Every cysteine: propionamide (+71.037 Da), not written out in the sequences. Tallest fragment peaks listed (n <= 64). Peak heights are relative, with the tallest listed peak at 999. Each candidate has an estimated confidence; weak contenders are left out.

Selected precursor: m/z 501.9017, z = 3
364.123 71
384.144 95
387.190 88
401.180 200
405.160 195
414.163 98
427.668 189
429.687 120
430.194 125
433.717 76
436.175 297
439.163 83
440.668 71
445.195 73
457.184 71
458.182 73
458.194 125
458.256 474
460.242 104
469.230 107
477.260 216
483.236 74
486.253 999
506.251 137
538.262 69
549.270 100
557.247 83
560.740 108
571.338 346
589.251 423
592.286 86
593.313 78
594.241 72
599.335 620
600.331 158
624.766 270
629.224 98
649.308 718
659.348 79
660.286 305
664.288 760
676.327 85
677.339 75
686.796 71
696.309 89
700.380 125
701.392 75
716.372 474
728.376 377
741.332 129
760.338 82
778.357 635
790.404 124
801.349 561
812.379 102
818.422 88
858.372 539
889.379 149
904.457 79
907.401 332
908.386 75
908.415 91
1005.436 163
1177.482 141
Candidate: LAAAGDFGHDEASSR (firm)
Chemical formula: C62H94N20O24
Monoisotopic mass: 1502.6750 Da
Backbone bonds with an ion: 9 of 14
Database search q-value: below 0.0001
Order taken from the database: L1-A2, E11-R15
Annotation:
364.123 71 ?
384.144 95 ?
387.190 88 ?
401.180 200 y_7^2+
405.160 195 ?
414.163 98 ?
427.668 189 ?
429.687 120 y_8^2+
430.194 125 ?
433.717 76 ?
436.175 297 ?
439.163 83 ?
440.668 71 ?
445.195 73 ?
457.184 71 int. DFGH
458.182 73 ?
458.194 125 ?
458.256 474 ?
460.242 104 ?
469.230 107 ?
477.260 216 ?
483.236 74 ?
486.253 999 ?
506.251 137 ?
538.262 69 ?
549.270 100 y_5
557.247 83 ?
560.740 108 y_10^2+
571.338 346 ?
589.251 423 y_11^2+
592.286 86 ?
593.313 78 ?
594.241 72 ?
599.335 620 ?
600.331 158 ?
624.766 270 y_12^2+
629.224 98 ?
649.308 718 ?
659.348 79 ?
660.286 305 y_13^2+
664.288 760 y_6
676.327 85 ?
677.339 75 ?
686.796 71 y_14-H2O^2+
696.309 89 ?
700.380 125 ?
701.392 75 ?
716.372 474 ?
728.376 377 ?
741.332 129 ?
760.338 82 ?
778.357 635 ?
790.404 124 ?
801.349 561 y_7
812.379 102 ?
818.422 88 ?
858.372 539 y_8
889.379 149 ?
904.457 79 ?
907.401 332 ?
908.386 75 ?
908.415 91 ?
1005.436 163 y_9
1177.482 141 y_11

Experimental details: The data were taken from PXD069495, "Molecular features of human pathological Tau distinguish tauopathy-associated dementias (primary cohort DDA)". organism=Homo sapiens. Conditions of this sample: material: cerebral cortex; clinical group: chronic traumatic encephalopathy; extract: sarkosyl-insoluble fraction. The proteins had been digested by trypsin. Instrument: timsTOF Pro.